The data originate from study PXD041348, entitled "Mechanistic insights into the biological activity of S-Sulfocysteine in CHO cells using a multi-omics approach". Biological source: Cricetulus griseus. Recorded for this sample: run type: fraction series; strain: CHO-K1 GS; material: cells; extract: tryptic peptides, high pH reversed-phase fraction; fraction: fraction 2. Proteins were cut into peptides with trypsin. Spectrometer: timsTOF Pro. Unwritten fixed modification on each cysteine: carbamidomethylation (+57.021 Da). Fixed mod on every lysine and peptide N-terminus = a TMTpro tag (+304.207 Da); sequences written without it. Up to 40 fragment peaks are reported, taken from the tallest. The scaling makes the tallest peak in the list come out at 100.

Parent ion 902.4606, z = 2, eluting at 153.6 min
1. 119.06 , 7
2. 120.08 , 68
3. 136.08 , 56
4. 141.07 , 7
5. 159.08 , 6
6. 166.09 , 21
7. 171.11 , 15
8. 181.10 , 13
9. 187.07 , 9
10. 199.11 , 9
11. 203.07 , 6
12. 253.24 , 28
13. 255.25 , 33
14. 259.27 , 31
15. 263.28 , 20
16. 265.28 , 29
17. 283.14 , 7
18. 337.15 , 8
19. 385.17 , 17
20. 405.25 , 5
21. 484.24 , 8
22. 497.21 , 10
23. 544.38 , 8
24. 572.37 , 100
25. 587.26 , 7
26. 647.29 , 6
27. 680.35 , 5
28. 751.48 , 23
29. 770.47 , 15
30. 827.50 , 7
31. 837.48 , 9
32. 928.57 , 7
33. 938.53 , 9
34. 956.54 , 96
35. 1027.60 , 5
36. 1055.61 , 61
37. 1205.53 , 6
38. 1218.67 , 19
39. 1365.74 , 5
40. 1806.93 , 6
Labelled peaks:
166.09,y1 +F
572.37,b3 +APV
770.47,b5 +PT
827.50,b6 +G
956.54,b7 +E
1055.61,b8 +V
1218.67,b9 +Y
1365.74,b10 +F
938.53,b7-H2O
544.38,a3
171.11,PT-CO internal
199.11,PT internal
385.17,PTGE internal
484.24,PTGEV internal
120.08,Imm-F
136.08,Imm-Y
Leading candidate: APVPTGEVYFADSF
Posterior probability: 99%
Formula: C79[13C]7H123N15[15N]2O25; Monoisotopic mass: 1802.9052 Da; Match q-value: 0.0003; Neutral mass: 1802.907 Da; Peptide ends: one end was not made by the enzyme